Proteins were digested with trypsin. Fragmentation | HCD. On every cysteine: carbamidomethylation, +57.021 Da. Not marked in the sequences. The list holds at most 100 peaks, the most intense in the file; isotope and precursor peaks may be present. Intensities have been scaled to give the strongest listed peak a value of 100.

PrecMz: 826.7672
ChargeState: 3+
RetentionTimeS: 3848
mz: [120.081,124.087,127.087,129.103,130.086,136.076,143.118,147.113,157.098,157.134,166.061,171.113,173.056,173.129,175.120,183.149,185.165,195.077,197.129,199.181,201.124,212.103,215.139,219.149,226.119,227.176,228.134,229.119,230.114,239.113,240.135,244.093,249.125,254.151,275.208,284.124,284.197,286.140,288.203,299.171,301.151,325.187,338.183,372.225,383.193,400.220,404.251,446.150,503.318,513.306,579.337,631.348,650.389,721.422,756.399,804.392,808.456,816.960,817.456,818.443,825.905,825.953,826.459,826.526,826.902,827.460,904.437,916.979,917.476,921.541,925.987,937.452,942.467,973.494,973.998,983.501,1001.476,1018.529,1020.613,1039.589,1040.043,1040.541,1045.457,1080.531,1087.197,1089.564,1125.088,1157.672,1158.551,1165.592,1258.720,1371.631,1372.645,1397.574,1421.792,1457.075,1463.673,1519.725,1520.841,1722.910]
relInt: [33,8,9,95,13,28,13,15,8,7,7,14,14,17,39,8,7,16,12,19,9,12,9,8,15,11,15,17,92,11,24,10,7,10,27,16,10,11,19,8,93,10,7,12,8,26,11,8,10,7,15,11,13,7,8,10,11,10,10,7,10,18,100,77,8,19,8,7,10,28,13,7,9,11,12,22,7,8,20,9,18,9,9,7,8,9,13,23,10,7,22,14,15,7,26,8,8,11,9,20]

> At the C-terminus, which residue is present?
K (lysine).

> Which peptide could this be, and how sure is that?
1) TQAVLDQSDVYTHVLSAFVEKK (very strong, 99%)

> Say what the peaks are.
147.11  y1
275.21  y2
404.25  y3
503.32  y4
650.39  y5
721.42  y6
808.46  y7
921.54  y8
1020.61  y9
1157.67  y10
579.34  y10^2
1258.72  y11
1421.79  y12
1520.84  y13
818.44  y14^2
1722.91  y15
925.99  y16^2
983.50  y17^2
1040.04  y18^2
1125.09  y20^2
230.11  b2
301.15  b3
400.22  b4
513.31  b5
129.10  y1-H2O
130.09  y1-NH3
916.98  y16-H2O^2
917.48  y16-NH3^2
212.10  b2-H2O
284.12  b3-NH3
383.19  b4-NH3
372.23  a4
143.12  int(AV-CO)
171.11  int(AV)
173.13  int(LS-CO)
201.12  int(LS)
229.12  int(LD)
239.11  int(TH)
244.09  int(DQ)
284.20  int(AVL)
299.17  int(QAV)
338.18  int(THV)
446.15  int(DQSD)
120.08  imm(F)
136.08  imm(Y)
1040.54  y18^2 iso1

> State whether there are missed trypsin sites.
n = 1; after K21.

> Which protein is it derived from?
Regulator of MON1-CCZ1 complex (RMC1, Q96DM3), residues 451 to 472.